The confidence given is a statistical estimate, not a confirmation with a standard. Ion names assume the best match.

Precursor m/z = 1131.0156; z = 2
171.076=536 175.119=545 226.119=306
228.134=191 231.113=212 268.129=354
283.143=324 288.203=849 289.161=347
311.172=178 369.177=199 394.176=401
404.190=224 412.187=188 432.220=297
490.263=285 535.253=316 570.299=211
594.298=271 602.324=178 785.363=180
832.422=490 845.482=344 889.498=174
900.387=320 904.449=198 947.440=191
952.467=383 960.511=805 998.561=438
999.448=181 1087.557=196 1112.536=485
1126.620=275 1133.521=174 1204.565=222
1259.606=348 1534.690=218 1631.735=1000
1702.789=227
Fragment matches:
175.119 → y(1)
231.113 → b(2)-H2O
288.203 → y(2)
394.176 → b(3)-H2O
412.187 → b(3)
490.263 → y(4)
832.422 → y(7)
947.440 → y(8)
1133.521 → y(9)
1204.565 → y(10)
1534.690 → y(13)
1631.735 → y(14)
1702.789 → y(15)
Peptide call: FTYFAPSNEAWDNLDSDIR
Confidence: confident, 99%
Modifications: none; Monoisotopic mass: 2260.0073 Da; Matched intensity: 38%; Species: Homo sapiens; Measured neutral mass: 2260.017 Da; Termini: one end was not made by the enzyme; Residues the ladder does not order: F1-Y3, S7-E9, N13-D15, S16-D17

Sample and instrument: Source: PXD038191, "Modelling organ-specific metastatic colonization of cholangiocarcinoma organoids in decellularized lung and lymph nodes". Taxon: Homo sapiens. The sample: material: decellularized lung tissue. Proteins were cut into peptides with trypsin. The fragmentation method was HCD, and the measurements were made on Orbitrap Fusion Lumos.